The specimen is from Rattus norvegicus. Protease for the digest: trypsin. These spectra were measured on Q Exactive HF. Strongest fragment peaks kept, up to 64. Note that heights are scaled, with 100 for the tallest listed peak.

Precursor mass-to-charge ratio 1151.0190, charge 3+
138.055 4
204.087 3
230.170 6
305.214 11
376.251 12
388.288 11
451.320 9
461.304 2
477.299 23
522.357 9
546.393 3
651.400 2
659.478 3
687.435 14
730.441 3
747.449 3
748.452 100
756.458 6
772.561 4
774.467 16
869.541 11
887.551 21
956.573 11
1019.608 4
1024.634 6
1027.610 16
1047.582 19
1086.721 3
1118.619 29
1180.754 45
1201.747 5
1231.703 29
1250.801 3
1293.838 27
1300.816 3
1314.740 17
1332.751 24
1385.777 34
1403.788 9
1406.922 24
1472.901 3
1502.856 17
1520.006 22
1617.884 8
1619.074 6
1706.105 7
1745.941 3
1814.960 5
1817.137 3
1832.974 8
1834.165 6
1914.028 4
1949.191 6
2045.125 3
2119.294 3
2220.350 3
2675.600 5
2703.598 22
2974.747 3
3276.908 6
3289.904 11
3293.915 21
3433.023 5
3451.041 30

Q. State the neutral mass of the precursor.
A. 3450.035 Da, from (m/z − 1.00728) × 3.

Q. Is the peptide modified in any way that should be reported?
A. Yes, it carries a TMTpro tag on the N-terminus, carbamidomethylation on C7, a TMTpro tag on K20 and a TMTpro tag on K24.

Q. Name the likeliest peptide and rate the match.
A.
#1 (tmtpro)-ATPLSLC(cam)ALTAVDQSVLLLK(tmtpro)PEAK(tmtpro) (confident)

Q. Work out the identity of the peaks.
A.
- y_1, 451.320
- y_2, 522.357
- y_3, 651.400
- y_4, 748.452
- y_5, 1180.754
- y_6, 1293.838
- y_7, 1406.922
- y_8, 1520.006
- y_9, 1619.074
- y_10, 1706.105
- y_11, 1834.165
- y_12, 1949.191
- y_13 2+, 1024.634
- y_14, 2119.294
- y_15, 2220.350
- y_22, 2974.747
- b_1, 376.251
- b_2, 477.299
- b_4, 687.435
- b_5, 774.467
- b_6, 887.551
- b_7, 1047.582
- b_8, 1118.619
- b_9, 1231.703
- b_10, 1332.751
- b_11, 1403.788
- b_12, 1502.856
- b_13, 1617.884
- b_14, 1745.941
- b_15, 1832.974
- b_17, 2045.125
- b_20, 2703.598
- y_4-H2O, 730.441
- y_11-NH3, 1817.137
- b_5-H2O, 756.458
- b_6-H2O, 869.541
- b_10-H2O, 1314.740
- b_11-H2O, 1385.777
- b_15-H2O, 1814.960
- b_16-H2O, 1914.028
- a_20, 2675.600
- parent, 3451.041
- int. LK(tmtpro), 546.393
- int. LLK(tmtpro), 659.478
- int. LLLK(tmtpro), 772.561
- cleaved tag, 305.214